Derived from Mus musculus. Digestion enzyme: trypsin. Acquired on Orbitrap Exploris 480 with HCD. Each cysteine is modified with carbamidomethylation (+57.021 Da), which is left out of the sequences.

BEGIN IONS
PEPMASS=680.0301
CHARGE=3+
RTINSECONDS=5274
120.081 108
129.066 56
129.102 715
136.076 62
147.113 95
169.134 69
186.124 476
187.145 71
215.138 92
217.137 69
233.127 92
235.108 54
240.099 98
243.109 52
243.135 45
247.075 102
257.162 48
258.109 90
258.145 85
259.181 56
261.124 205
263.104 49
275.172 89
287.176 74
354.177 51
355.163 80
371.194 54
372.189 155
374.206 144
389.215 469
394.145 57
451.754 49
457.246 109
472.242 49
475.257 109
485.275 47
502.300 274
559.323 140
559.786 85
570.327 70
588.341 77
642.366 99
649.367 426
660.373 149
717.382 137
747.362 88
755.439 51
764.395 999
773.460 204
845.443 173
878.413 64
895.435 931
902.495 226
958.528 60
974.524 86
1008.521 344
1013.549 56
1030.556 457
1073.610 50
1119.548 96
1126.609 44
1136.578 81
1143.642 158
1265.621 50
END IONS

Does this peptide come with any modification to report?
No, none.

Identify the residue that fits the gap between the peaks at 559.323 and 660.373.
The separation is 101.050, consistent with threonine (T) at residue mass 101.048.

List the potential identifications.
GKPYLTLEQLMDFINQK 99%

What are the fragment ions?
120.081 [immonium F], 129.102 [y1-H2O], 136.076 [immonium Y], 147.113 [y1], 186.124 [b2], 187.145 [internal LT-CO], 215.138 [internal LT], 233.127 [internal PY-CO], 235.108 [internal DF-CO], 240.099 [internal EQ-H2O], 243.109 [internal NQ], 243.135 [internal LE], 247.075 [internal MD], 257.162 [y2-H2O], 258.109 [internal EQ], 258.145 [y2-NH3], 261.124 [internal PY], 263.104 [internal DF], 275.172 [y2], 371.194 [internal LEQ], 372.189 [y3-NH3], 374.206 [internal PYL], 389.215 [y3], 394.145 [internal MDF], 451.754 [b8^2+], 472.242 [internal TLEQ], 475.257 [internal PYLT], 485.275 [y4-NH3], 502.300 [y4], 559.323 [b5], 559.786 [y9-H2O^2+], 588.341 [internal PYLTL], 642.366 [b6-H2O], 649.367 [y5], 660.373 [b6], 717.382 [internal PYLTLE], 747.362 [y6-NH3], 755.439 [b7-H2O], 764.395 [y6], 773.460 [b7], 878.413 [y7-NH3], 895.435 [y7], 902.495 [b8], 1008.521 [y8], 1030.556 [b9], 1119.548 [y9-NH3], 1126.609 [b10-NH3], 1136.578 [y9], 1143.642 [b10], 1265.621 [y10]

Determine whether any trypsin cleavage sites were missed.
Zero missed sites.

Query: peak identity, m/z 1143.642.
For m/z 1143.642, the assignment is b10: the first 10 residues (GKPYLTLEQL), charge 1+.

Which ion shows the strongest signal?
m/z 764.395 is labelled y6, which refers to the last 6 residues (DFINQK), charge 1+.

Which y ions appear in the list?
y1, y2, y3, y4, y5, y6, y7, y8, y9 and y10.